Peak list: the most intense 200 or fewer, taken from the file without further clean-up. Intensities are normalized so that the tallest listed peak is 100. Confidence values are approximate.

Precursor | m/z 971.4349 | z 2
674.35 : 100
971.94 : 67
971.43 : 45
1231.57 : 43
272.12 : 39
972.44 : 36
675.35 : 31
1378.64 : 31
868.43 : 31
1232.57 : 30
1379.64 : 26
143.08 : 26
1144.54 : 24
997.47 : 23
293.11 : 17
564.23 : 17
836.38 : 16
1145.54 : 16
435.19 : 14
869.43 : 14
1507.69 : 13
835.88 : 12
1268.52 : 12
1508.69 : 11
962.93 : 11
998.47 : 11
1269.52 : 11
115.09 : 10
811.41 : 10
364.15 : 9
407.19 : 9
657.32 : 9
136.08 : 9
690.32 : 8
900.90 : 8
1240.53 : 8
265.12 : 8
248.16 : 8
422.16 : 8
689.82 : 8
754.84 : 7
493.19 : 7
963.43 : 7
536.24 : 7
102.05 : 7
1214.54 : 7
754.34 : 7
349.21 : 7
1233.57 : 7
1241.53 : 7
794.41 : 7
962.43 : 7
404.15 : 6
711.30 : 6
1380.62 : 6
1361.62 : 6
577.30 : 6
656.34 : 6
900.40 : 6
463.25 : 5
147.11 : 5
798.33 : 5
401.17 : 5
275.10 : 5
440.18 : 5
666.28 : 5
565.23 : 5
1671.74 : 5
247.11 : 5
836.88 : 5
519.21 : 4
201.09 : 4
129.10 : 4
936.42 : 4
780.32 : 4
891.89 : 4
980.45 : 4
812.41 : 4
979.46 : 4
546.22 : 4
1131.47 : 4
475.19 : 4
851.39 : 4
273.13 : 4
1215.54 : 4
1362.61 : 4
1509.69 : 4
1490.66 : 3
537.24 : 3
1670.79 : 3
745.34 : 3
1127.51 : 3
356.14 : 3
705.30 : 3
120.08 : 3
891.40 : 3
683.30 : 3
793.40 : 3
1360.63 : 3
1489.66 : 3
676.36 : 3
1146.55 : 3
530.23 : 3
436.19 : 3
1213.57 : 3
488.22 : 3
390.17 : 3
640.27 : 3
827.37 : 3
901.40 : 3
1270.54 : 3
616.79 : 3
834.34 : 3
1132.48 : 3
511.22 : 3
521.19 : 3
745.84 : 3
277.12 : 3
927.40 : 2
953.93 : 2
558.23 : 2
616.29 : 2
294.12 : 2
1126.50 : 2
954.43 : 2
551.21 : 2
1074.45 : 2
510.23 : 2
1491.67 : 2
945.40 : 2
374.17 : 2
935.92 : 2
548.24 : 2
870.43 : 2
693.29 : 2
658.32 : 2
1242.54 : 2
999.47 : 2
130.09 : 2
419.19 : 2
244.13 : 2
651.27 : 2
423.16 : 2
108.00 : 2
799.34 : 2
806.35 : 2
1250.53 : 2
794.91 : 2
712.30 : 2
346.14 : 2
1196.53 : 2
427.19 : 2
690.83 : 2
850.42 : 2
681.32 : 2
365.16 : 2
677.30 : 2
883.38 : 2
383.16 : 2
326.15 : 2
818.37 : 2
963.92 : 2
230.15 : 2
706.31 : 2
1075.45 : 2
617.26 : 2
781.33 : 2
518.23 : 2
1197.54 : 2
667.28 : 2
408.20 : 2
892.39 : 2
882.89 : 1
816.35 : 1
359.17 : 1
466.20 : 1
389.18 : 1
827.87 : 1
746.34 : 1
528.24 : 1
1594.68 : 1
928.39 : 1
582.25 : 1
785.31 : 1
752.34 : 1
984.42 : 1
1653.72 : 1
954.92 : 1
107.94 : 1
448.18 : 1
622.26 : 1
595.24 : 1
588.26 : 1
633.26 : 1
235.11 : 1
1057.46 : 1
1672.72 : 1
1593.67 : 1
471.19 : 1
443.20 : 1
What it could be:
  AAEYEFSFEGHPNNTTK	confident
Elemental formula: C86H120N22O30
Theoretical neutral mass: 1940.8541 Da
Explained intensity: 76%
Bonds covered: 16 of 16
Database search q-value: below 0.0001
Protein: Coproporphyrinogen-III oxidase (Celly_2211, F0RFQ7)
Protein positions: 136-152
Protein's organism: Cellulophaga lytica
Residues whose order the peaks leave open: none
Explained peaks:
y6 674.35
y11 1231.57
b3 272.12
y6 isotope 675.35
y12 1378.64
y8 868.43
y11 isotope 1232.57
y12 isotope 1379.64
b2 143.08
y10 1144.54
y9 997.47
internal-EY 293.11
b5 564.23
y14²⁺ isotope 836.38
y10 isotope 1145.54
b4 435.19
y8 isotope 869.43
y13 1507.69
y14²⁺ 835.88
b11 1268.52
y13 isotope 1508.69
precursor-NH3²⁺ 962.93
y9 isotope 998.47
b11 isotope 1269.52
a2 115.09
y7 811.41
internal-AEY 364.15
a4 407.19
y6-NH3 657.32
immonium Y 136.08
y12²⁺ isotope 690.32
y15²⁺ isotope 900.90
a11 1240.53
internal-EY-CO 265.12
y2 248.16
internal-EYE 422.16
y12²⁺ 689.82
y13²⁺ isotope 754.84
internal-AEYE 493.19
precursor-NH3²⁺ isotope 963.43
a5 536.24
immonium E 102.05
y11-NH3 1214.54
y13²⁺ 754.34
y3 349.21
y11 2nd isotope 1233.57
a11 isotope 1241.53
precursor-H2O²⁺ 962.43
internal-EYE-H2O 404.15
b6 711.30
y12-NH3 1361.62
y5 577.30
y15²⁺ 900.40
y4 463.25
y1 147.11
b7 798.33
internal-EY-H2O 275.10
internal-YEF 440.18
b5 isotope 565.23
y14²⁺ 2nd isotope 836.88
internal-AE 201.09
y1-H2O 129.10
y16²⁺ isotope 936.42
b7-H2O 780.32
y15-H2O²⁺ isotope 891.89
y9-NH3 980.45
y7 isotope 812.41
y9-H2O 979.46
b5-H2O 546.22
b10 1131.47
b3 isotope 273.13
y11-NH3 isotope 1215.54
y13 2nd isotope 1509.69
y13-NH3 1490.66
a5 isotope 537.24
y13-H2O²⁺ 745.34
y10-NH3 1127.51
immonium F 120.08
y15-H2O²⁺ 891.40
a6 683.30
y7-H2O 793.40
y12-H2O 1360.63
y13-H2O 1489.66
y10 2nd isotope 1146.55
b4 isotope 436.19
y14-NH3²⁺ 827.37
y15²⁺ 2nd isotope 901.40
y11²⁺ isotope 616.79
b10 isotope 1132.48
y13-H2O²⁺ isotope 745.84
internal-EF 277.12
b8-H2O 927.40
y11²⁺ 616.29
internal-EY isotope 294.12
b9 1074.45
y13-NH3 isotope 1491.67
b8 945.40
y16²⁺ 935.92
y8 2nd isotope 870.43
b6-H2O 693.29
y6-NH3 isotope 658.32
a11 2nd isotope 1242.54
y9 2nd isotope 999.47
y1-NH3 130.09
a3 244.13
internal-EYE isotope 423.16
b7 isotope 799.34
b6 isotope 712.30
internal-AEY-H2O 346.14
internal-PNNT 427.19
y12²⁺ 2nd isotope 690.83
y8-H2O 850.42
internal-AEY isotope 365.16
internal-PNN 326.15
precursor-NH3²⁺ 2nd isotope 963.92
y2-H2O 230.15
b9 isotope 1075.45
b7-H2O isotope 781.33
a4 isotope 408.20
y14-NH3²⁺ isotope 827.87
b14 isotope 1594.68
b8-H2O isotope 928.39
y14-NH3 1653.72
internal-FS 235.11
b14 1593.67

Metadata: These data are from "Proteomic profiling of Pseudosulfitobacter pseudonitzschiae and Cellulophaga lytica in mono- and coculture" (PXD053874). Species in the dataset: Cellulophaga lytica and Pseudosulfitobacter pseudonitzschiae. Digestion of the proteins employed trypsin. Run on Orbitrap Exploris 480, fragmented with HCD.